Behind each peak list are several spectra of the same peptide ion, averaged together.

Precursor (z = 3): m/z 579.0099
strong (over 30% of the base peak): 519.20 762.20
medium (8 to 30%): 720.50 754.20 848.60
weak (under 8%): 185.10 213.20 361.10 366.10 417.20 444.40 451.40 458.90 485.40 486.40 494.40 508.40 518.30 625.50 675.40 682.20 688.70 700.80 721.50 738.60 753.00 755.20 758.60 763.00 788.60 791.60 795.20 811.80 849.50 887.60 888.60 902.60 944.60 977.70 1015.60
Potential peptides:
1) LVFRELEGAYALLIK - very strong
Bonds covered: 9 of 14; Species: Schizosaccharomyces pombe; Residues the ladder does not order: L1-V2, R4-L6, Y10-A11
Matched peaks: 213.20 b2+ | 444.40 b7++ | 486.40 y4+ | 625.50 b11++ | 688.70 y12++ | 720.50 y6+ | 721.50 y6+ iso1 | 738.60 b13++ | 753.00 y13-H2O++ | 758.60 b6+ | 762.20 y13++ | 791.60 y7+ | 795.20 b14++ | 848.60 y8+ | 849.50 y8+ iso1 | 887.60 b7+ | 888.60 b7+ iso1 | 944.60 b8+ | 977.70 y9+ | 1015.60 b9+

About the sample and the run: Source species: Schizosaccharomyces pombe. How were the ions fragmented? By CID. Expect fragment mass errors of up to 0.5 m/z.